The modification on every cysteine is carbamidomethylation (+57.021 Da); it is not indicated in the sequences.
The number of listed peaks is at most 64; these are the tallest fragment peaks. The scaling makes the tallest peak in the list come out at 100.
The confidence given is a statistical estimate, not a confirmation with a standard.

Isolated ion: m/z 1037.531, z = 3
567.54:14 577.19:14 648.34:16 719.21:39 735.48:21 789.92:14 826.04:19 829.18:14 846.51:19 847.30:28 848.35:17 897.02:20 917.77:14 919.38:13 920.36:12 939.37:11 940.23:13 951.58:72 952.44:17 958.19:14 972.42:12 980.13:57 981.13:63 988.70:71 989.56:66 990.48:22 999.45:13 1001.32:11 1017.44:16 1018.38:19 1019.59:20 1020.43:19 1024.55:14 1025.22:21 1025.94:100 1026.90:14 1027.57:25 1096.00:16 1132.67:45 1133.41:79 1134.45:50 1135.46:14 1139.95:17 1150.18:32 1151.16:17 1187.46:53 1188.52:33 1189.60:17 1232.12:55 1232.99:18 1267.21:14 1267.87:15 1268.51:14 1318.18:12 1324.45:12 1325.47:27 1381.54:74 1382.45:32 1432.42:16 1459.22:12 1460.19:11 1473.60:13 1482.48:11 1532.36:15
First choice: LGGTGNAYLSTDPATLQQQFQSIAADITTK
How sure: probable
Modifications: none | Matched intensity: 45% | Bond coverage: 13 of 29 | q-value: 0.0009 | Residues whose order the peaks leave open: L1-L9, S10-D12, P13-A14, Q17-Q21
Peak annotations:
y5 577.19
y6 648.34
y7 719.21
y14²⁺ 789.92
y15²⁺ 846.51
b9 847.30
b9 iso1 848.35
y16²⁺ 897.02
y9 919.38
y18²⁺ 981.13
b11-H2O 1017.44
b11-NH3 1018.38
y21²⁺ 1132.67
b12-NH3 1133.41
b12-NH3 iso1 1134.45
b22²⁺ 1139.95
b12 1150.18
b12 iso1 1151.16
b23-H2O²⁺ 1187.46
b24²⁺ 1232.12
b25²⁺ 1267.87
b26²⁺ 1325.47
b27²⁺ 1381.54
b29-H2O²⁺ 1473.60
b29²⁺ 1482.48

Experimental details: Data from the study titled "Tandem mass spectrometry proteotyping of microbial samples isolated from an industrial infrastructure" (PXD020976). Enzyme used for proteolysis: trypsin. The instrument in this experiment was LTQ Orbitrap. Fragments were measured at unit resolution, so match them within 0.5 m/z.